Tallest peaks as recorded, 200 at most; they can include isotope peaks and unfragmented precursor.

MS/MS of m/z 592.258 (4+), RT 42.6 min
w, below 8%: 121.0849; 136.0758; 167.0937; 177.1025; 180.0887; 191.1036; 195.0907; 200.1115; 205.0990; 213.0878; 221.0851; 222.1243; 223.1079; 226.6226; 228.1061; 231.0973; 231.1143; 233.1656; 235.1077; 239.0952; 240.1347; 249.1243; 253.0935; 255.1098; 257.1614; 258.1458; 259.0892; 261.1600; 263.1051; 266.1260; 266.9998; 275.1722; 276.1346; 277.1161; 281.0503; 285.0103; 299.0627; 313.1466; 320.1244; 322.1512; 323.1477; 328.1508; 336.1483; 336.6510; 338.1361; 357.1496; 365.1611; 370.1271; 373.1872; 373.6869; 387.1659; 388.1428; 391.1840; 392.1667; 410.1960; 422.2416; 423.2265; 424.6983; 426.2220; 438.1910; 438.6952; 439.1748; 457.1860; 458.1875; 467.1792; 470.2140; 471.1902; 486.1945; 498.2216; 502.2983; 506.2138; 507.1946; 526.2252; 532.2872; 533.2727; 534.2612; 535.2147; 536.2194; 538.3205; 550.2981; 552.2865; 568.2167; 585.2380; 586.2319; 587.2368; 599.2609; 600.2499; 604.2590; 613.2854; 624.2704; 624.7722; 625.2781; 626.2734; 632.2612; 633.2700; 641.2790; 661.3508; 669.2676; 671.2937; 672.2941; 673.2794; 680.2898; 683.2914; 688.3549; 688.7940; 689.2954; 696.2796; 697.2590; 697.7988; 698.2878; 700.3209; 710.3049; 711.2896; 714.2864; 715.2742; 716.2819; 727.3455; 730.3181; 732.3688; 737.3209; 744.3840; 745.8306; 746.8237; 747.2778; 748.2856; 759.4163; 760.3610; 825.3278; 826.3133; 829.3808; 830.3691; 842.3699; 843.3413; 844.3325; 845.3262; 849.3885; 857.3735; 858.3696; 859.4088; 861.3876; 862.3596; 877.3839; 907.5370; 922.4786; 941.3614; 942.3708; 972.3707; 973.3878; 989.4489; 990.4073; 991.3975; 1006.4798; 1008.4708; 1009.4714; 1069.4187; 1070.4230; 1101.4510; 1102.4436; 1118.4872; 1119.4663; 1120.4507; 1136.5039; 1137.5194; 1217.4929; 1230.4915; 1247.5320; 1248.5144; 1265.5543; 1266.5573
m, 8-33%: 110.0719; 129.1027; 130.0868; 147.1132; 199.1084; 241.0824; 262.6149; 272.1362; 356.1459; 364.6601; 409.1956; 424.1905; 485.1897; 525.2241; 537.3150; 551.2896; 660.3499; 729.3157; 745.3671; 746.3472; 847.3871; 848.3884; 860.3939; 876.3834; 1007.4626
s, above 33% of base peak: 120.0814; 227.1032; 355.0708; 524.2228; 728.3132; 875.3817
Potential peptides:
1. DRHDFGFPEEEFDGHQ(+0.98)FQK, probability 70%
2. DRHDFGFPEEEFDGHQFQ(+0.98)K, probability 30%
The doubt is over which residue is modified.
Protein: Interferon alpha-4 (IFNA4, P05014)
Fragment annotation (top candidate): 110.0719 imm H, 120.0814 imm F, 121.0849 imm F isotope, 129.1027 y1-H2O+, 130.0868 y1-NH3+, 147.1132 y1+, 199.1084 int PE-CO, 200.1115 int PE-CO isotope, 205.0990 b3++, 227.1032 int PE, 228.1061 int PE isotope, 235.1077 int DF-CO, 249.1243 y6+++, 253.0935 int HD, 255.1098 b2-NH3+, 257.1614 y2-H2O+, 258.1458 y2-NH3+, 262.6149 b4++, 263.1051 int DF, 272.1362 b2+, 275.1722 y2+, 276.1346 int FQ, 320.1244 int DFG, 336.1483 b5++, 336.6510 b5++ isotope, 356.1459 b6-NH3++, 364.6601 b6++, 365.1611 b6++ isotope, 373.1872 y6++, 373.6869 y6++ isotope, 391.1840 b3-H2O+, 392.1667 b3-NH3+, 409.1956 b3+, 410.1960 b3+ isotope, 422.2416 y3+, 438.1910 b7++, 438.6952 b7++ isotope, 457.1860 int HDFG, 458.1875 int HDFG isotope, 485.1897 int PEEE, 486.1945 int PEEE isotope, 506.2138 b4-H2O+, 507.1946 b4-NH3+, 524.2228 b4+, 525.2241 b4+ isotope, 526.2252 b4+ 2nd isotope, 533.2727 y4-H2O+, 534.2612 y4-NH3+, 551.2896 y4+, 624.2704 y10-H2O++, 624.7722 y10-H2O++ isotope, 625.2781 y10-H2O++ 2nd isotope, 632.2612 int PEEEF, 633.2700 int PEEEF isotope, 671.2937 b5+, 672.2941 b5+ isotope, 680.2898 b11++, 688.7940 y11-H2O++, 689.2954 y11-H2O++ isotope, 697.7988 y11++, 700.3209 a6+, 710.3049 b6-H2O+, 711.2896 b6-NH3+, 728.3132 b6+, 729.3157 b6+ isotope, 730.3181 b6+ 2nd isotope, 737.3209 y12-H2O++, 745.3671 y6+, 847.3871 a7+, 848.3884 a7+ isotope, 849.3885 a7+ 2nd isotope, 857.3735 b7-H2O+, 858.3696 b7-H2O+ isotope, 860.3939 y7+, 875.3817 b7+, 876.3834 b7+ isotope, 877.3839 b7+ 2nd isotope, 989.4489 y8-H2O+, 1007.4626 y8+, 1008.4708 y8+ isotope, 1009.4714 y8+ 2nd isotope, 1101.4510 b18-H2O++, 1118.4872 y9-H2O+, 1119.4663 y9-NH3+, 1136.5039 y9+, 1247.5320 y10-H2O+, 1248.5144 y10-NH3+, 1265.5543 y10+, 1266.5573 y10+ isotope

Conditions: The sample analysed here came from Homo sapiens. Digestion was done with trypsin. Fragmentation mode: HCD.